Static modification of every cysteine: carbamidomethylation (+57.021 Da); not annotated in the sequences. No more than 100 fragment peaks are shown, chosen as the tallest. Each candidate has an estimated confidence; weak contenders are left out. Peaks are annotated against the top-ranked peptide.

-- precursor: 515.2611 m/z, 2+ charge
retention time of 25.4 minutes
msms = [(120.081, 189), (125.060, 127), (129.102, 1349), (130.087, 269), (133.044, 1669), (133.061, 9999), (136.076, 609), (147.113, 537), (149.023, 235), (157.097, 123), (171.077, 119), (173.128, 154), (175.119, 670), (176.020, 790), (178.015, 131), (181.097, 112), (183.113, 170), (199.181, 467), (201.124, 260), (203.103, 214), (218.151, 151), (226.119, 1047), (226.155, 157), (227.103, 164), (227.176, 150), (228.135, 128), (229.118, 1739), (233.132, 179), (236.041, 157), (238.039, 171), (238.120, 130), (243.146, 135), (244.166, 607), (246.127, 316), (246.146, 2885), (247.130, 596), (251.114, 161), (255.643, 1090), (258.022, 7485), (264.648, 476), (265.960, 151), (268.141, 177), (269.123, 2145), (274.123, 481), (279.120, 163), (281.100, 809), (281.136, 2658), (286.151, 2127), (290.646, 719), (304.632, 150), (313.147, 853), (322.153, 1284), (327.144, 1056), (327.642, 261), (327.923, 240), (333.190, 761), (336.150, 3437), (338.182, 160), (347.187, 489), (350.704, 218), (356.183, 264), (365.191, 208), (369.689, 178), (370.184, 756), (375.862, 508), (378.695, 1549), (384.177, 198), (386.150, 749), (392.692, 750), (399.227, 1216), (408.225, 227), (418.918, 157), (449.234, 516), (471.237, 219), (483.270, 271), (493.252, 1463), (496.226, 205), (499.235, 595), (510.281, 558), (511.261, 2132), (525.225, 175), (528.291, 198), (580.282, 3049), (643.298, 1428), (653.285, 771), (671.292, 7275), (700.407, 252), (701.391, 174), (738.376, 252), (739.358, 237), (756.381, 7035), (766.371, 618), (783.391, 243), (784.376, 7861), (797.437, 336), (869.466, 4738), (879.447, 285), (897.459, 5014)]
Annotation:
133.061 → y1
246.146 → y2
286.151 → b2
511.261 → b4
671.292 → b5
336.150 → b5(2+)
784.376 → b6
392.692 → b6(2+)
897.459 → b7
449.234 → b7(2+)
228.135 → y2-H2O
229.118 → y2-NH3
268.141 → b2-H2O
269.123 → b2-NH3
365.191 → b3-H2O
493.252 → b4-H2O
247.130 → b4-H2O(2+)
653.285 → b5-H2O
327.144 → b5-H2O(2+)
766.371 → b6-H2O
384.177 → b6-NH3(2+)
879.447 → b7-H2O
483.270 → a4
643.298 → a5
756.381 → a6
869.466 → a7
199.181 → int. IL-CO
226.119 → int. PQ
227.176 → int. IL
246.127 → int. CI-CO
274.123 → int. CI
386.150 → int. PQC
499.235 → int. PQCI
133.044 → immonium C(cam)
Leading candidate: ERPQCILN, 0.95
Modifications: only the fixed ones
Calculated mass: 1028.5073 Da
Precursor error: +0.3 ppm
Intensity explained: 66%
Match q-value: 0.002
Termini: one end was not made by the enzyme
Stretches of unproven order: E1-R2, P3-Q4

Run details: The study covers Naja mossambica and Naja nigricincta nigricincta. The sample: material: venom; extract: unstained SDS-PAGE, in-gel trypsin digestion; method: DDA re-run with precursor exclusion list. Protease for the digest: trypsin.